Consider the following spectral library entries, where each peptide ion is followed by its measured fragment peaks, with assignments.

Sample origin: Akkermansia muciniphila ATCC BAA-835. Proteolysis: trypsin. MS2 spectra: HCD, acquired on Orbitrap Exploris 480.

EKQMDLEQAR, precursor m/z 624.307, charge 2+
104.053; 10 "M immonium" | 110.071; 26 | 129.102; 100 | 130.086; 8 | 147.113; 21 | 159.077; 8 | 175.090; 13 | 175.119; 31 "y1"
200.139; 11 | 203.085; 16 | 204.134; 15 | 222.124; 10 | 223.155; 25 | 235.107; 9 | 240.134; 51 "b2-H2O" | 244.165; 42
251.150; 34 | 258.145; 12 "b2" | 276.155; 11 | 332.128; 15 | 344.196; 7 | 349.195; 6 | 368.193; 10 "b3-H2O" | 374.212; 11 "y3"
386.203; 19 "b3" | 389.242; 7 | 390.244; 10 | 448.275; 6 | 457.277; 8 | 458.252; 20 | 466.749; 9 | 478.236; 8
486.732; 15 "y8-H2O++" | 503.257; 21 "y4" | 509.793; 9 | 522.774; 7 | 523.285; 11 | 528.314; 34 | 545.308; 8 | 559.785; 15 "y9++"
606.323; 10 | 606.789; 14 | 615.302; 46 "precursor-H2O++" | 616.343; 39 "y5" | 662.374; 7 | 670.360; 7 | 721.399; 23 | 731.368; 47 "y6"
791.416; 23 | 799.412; 13 | 862.409; 76 "y7" | 870.464; 14 | 890.484; 29 | 898.475; 10 | 932.497; 7 | 973.443; 18 "y8-NH3"
990.468; 86 "y8" | 998.564; 44 | 1027.518; 8 | 1045.573; 9 | 1072.506; 10 | 1073.517; 10 | 1090.520; 8 | 1111.645; 9
Reliability: confident, 99%

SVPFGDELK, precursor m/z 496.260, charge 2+
110.071; 34 | 114.090; 3 | 120.081; 5 "F immonium" | 129.102; 20 "y1-H2O" | 130.086; 5 "y1-NH3" | 136.074; 3 | 138.065; 3 | 147.113; 14 "y1"
159.113; 69 "a2" | 173.128; 8 | 175.119; 4 | 187.108; 13 "b2" | 187.144; 24 | 215.139; 4 | 217.133; 20 | 223.155; 10
226.155; 10 | 244.165; 45 | 245.129; 7 | 251.150; 14 | 260.197; 15 "y2" | 285.155; 4 | 286.164; 7 | 302.097; 3 "internal GDE"
315.203; 6 | 322.187; 3 | 334.186; 5 | 345.226; 4 | 352.198; 34 | 371.229; 4 "y3-H2O" | 389.237; 5 "y3" | 389.732; 98
403.208; 100 "y7++" | 417.176; 10 "internal PFGD" | 446.273; 10 | 449.167; 3 "internal FGDE" | 457.273; 9 | 464.262; 8 | 465.280; 8 | 474.265; 6
507.302; 4 | 518.226; 3 | 528.313; 39 | 535.298; 21 | 536.320; 6 | 546.219; 14 "internal PFGDE" | 561.287; 38 "y5" | 571.319; 12
579.356; 3 | 607.357; 7 | 631.308; 6 | 641.398; 41 | 643.391; 4 | 643.801; 4 | 659.303; 7 "internal PFGDEL" | 678.395; 13
679.318; 5 | 708.355; 57 "y6" | 731.428; 3 | 749.431; 11 | 778.457; 25 | 805.409; 63 "y7" | 834.414; 4 | 965.462; 3
Reliability: confident, 99%

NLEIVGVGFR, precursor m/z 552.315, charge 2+
102.055; 6 "E immonium" | 110.071; 5 | 120.081; 1 "F immonium" | 129.102; 1 | 141.102; 2 | 155.117; 6 | 158.092; 1 "y1-NH3" | 175.119; 5 "y1"
183.113; 10 | 200.139; 71 "a2" | 201.123; 2 | 211.108; 8 "b2-NH3" | 215.138; 4 "internal LE-CO" | 228.134; 54 "b2" | 228.165; 1 | 243.134; 6 "internal LE"
298.139; 3 | 317.687; 1 "y6++" | 322.140; 1 | 322.186; 1 "y2" | 323.123; 2 | 324.191; 1 | 327.200; 1 | 339.166; 2 "b3-H2O"
340.149; 6 "b3-NH3" | 356.218; 2 "internal LEI" | 357.176; 41 "b3" | 362.182; 3 "y3-NH3" | 366.203; 2 | 379.209; 11 "y3" | 409.216; 1 | 425.236; 2
453.234; 2 "b4-NH3" | 456.243; 1 | 457.743; 3 | 470.260; 8 "b4" | 478.275; 6 "y4" | 500.282; 4 | 518.270; 3 "y5-NH3" | 526.278; 2
535.298; 58 "y5" | 535.378; 1 | 611.326; 1 | 617.338; 2 "y6-NH3" | 634.367; 72 "y6" | 747.451; 70 "y7" | 747.582; 2 | 748.617; 1
858.481; 8 "y8-H2O" | 876.493; 100 "y8" | 989.581; 1 "y9" | 999.562; 17
Reliability: confident, 99%

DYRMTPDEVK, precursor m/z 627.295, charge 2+
102.055; 10 "E immonium" | 110.071; 42 | 120.081; 5 | 129.102; 65 "y1-H2O" | 130.086; 22 "y1-NH3" | 136.076; 5 "Y immonium" | 143.118; 5 | 147.113; 49 "y1"
153.102; 7 | 175.119; 13 | 191.118; 9 | 200.139; 4 | 201.125; 4 | 213.088; 7 "internal PD" | 219.113; 9 | 246.181; 32 "y2"
251.102; 5 "a2" | 304.161; 7 | 331.219; 5 | 342.128; 9 "internal PDE" | 357.214; 10 "y3-H2O" | 375.224; 10 "y3" | 402.697; 5 | 435.198; 5 "b3"
437.749; 9 | 453.220; 10 | 460.263; 5 | 504.707; 6 "b8++" | 514.281; 4 | 526.357; 5 | 569.782; 72 "y9++" | 587.307; 11 "y5"
601.301; 4 | 604.788; 4 | 605.286; 7 | 617.792; 8 | 618.297; 15 "precursor-H2O++" | 618.785; 6 "precursor-NH3++" | 621.345; 5 | 622.569; 6
646.834; 11 | 647.084; 14 | 667.284; 21 "b5" | 688.352; 4 "y6" | 700.393; 8 | 751.479; 11 | 764.336; 12 "b6" | 786.383; 8
787.365; 7 | 803.397; 5 | 804.390; 4 | 810.423; 5 | 819.396; 6 "y7" | 879.365; 55 "b7" | 893.382; 15 | 947.498; 5
949.430; 5 | 964.444; 4 | 980.414; 8 "a8" | 992.446; 8 | 1008.409; 100 "b8" | 1079.488; 14 "a9" | 1096.486; 4 | 1107.479; 31 "b9"
Reliability: confident, 98%

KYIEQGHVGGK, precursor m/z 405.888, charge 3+
101.071; 9 "Q immonium" | 101.107; 7 "a1" | 102.055; 7 "E immonium" | 104.053; 6 | 110.071; 32 "H immonium" | 129.090; 6 | 129.102; 100 "y1-H2O" | 130.086; 12 "y1-NH3"
136.076; 53 "Y immonium" | 147.113; 18 "y1" | 175.119; 10 | 203.103; 10 | 204.134; 5 "y2" | 215.139; 12 "internal IE-CO" | 231.098; 8 | 243.135; 9 "internal IE"
247.144; 11 | 249.161; 61 "internal YI-CO" | 260.105; 15 | 261.156; 31 "y3" | 275.138; 10 "b2-NH3" | 275.172; 6 | 276.166; 11 | 277.153; 15 "internal YI"
294.156; 5 "internal GHV" | 332.681; 6 | 360.225; 34 "y4" | 388.194; 6 | 388.683; 5 | 394.211; 6 | 394.536; 8 | 397.200; 29 "y8-H2O++"
400.212; 54 "precursor-NH3+++" | 414.721; 11 | 420.207; 9 "b7-NH3++" | 428.720; 9 "b7++" | 434.177; 4 | 457.251; 7 | 462.749; 18 "y9++" | 478.249; 6 "b8++"
479.254; 10 | 497.283; 9 "y5" | 518.258; 5 | 523.260; 5 | 526.761; 6 "b10-NH3++" | 533.244; 5 | 535.279; 6 "b10++" | 535.769; 8 "y10-NH3++"
544.280; 19 "y10++" | 551.251; 8 | 554.304; 30 "y6" | 579.293; 15 | 580.297; 20 | 664.344; 9 | 665.339; 20 "y7-NH3" | 682.363; 25 "y7"
683.351; 4 | 728.329; 5 | 776.376; 7 | 793.400; 19 "y8-H2O" | 794.385; 10 "y8-NH3" | 811.407; 69 "y8" | 856.431; 5 "b7" | 924.492; 9 "y9"
Reliability: confident, 99%